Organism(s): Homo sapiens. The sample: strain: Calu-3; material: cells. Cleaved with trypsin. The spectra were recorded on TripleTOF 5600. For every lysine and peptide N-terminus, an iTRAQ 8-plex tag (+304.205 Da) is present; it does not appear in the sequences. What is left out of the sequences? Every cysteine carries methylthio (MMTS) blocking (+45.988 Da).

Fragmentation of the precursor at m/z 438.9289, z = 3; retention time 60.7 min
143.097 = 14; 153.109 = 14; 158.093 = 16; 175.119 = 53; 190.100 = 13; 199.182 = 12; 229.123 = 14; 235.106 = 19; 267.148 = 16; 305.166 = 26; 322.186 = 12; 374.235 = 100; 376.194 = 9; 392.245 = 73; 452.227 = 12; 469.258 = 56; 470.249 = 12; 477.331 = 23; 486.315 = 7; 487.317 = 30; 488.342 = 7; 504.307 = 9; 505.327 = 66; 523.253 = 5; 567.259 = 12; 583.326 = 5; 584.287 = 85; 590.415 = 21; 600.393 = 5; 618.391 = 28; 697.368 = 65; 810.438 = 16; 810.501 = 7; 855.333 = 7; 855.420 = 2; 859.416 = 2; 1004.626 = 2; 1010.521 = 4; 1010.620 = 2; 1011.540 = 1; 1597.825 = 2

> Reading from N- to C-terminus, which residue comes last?
R, arginine.

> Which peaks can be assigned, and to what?
y1 +R 175.12; y2 +F 322.19; y3 +F 469.26; y4 +D 584.29; y5 +I 697.37; y6 +L 810.44; b1 +S 392.25; b2 +L 505.33; y1-NH3 158.09; y2-NH3 305.17; y3-NH3 452.23; y4-NH3 567.26; b2-H2O 487.32; b3-H2O 600.39; a2 477.33; a3 590.42; int IDFF 523.25

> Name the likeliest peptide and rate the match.
* SLLIDFFR (confidence 99%)